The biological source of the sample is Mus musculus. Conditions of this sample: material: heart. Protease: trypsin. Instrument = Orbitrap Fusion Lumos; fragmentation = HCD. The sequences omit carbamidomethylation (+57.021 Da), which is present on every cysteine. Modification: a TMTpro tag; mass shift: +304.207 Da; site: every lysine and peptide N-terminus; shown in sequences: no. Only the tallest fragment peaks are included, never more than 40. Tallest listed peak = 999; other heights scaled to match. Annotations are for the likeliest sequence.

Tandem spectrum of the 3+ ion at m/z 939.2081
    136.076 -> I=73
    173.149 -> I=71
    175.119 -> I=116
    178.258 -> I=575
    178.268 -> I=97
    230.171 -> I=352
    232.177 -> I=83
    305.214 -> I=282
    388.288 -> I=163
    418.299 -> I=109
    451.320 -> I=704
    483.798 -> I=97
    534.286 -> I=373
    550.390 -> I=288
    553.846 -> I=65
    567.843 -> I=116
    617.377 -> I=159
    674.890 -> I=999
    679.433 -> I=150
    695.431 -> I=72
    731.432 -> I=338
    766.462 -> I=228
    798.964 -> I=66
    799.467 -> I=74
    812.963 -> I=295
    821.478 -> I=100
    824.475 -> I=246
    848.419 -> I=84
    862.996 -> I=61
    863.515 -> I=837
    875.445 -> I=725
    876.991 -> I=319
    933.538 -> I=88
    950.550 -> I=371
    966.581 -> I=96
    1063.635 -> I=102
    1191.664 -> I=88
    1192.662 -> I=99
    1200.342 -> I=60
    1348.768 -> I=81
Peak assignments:
451.320: y1+
550.390: y2+
679.433: y3+
766.462: y4+
863.515: y5+
950.550: y6+
534.286: b3+
966.581: b4+
483.798: b4++
1063.635: b5+
567.843: b6++
617.377: b7++
1348.768: b8+
674.890: b8++
731.432: b9++
812.963: b10++
876.991: b11++
933.538: b12++
136.076: imm Y
305.214: cleaved tag
Call: GGDKPAVDLYQLSPSEVK
Conf.: 0.99
Monoisotopic mass: 2814.5949 Da
Share of listed intensity explained: 64%
Cleavages seen: 15 of 17
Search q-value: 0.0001
Precursor neutral mass: 2814.602 Da
Stretches of unproven order: G1-D3